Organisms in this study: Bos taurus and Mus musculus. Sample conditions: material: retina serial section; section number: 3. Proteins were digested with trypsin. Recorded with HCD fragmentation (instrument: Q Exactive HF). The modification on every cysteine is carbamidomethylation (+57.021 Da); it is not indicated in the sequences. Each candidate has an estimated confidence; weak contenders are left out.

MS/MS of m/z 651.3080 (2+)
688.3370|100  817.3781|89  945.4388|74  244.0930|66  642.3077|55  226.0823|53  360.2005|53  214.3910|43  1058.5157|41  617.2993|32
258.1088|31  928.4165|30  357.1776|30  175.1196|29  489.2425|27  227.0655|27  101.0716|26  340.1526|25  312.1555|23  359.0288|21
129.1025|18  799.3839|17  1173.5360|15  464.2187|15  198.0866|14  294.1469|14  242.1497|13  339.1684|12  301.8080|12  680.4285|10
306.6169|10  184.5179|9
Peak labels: 175.12 is y1 | 360.20 is y3 | 489.24 is y4 | 617.30 is y5 | 688.34 is y6 | 817.38 is y7 | 945.44 is y8 | 1058.52 is y9 | 244.09 is b2 | 357.18 is b3 | 928.42 is y8-NH3 | 464.22 is y8-H2O++ | 226.08 is b2-H2O | 227.07 is b2-NH3 | 339.17 is b3-H2O | 340.15 is b3-NH3 | 101.07 is a1 | 642.31 is p-H2O++ | 242.15 is IQ internal | 258.11 is QE internal
Potential peptides:
- QDIQEAQEGQR (near certain, 99%)
Precursor error: +0.5 ppm
Matched intensity: 80%
Protein: Centrosome-associated protein CEP250 (Cep250, Q60952)
Stretches of unproven order: Q1-D2, G9-Q10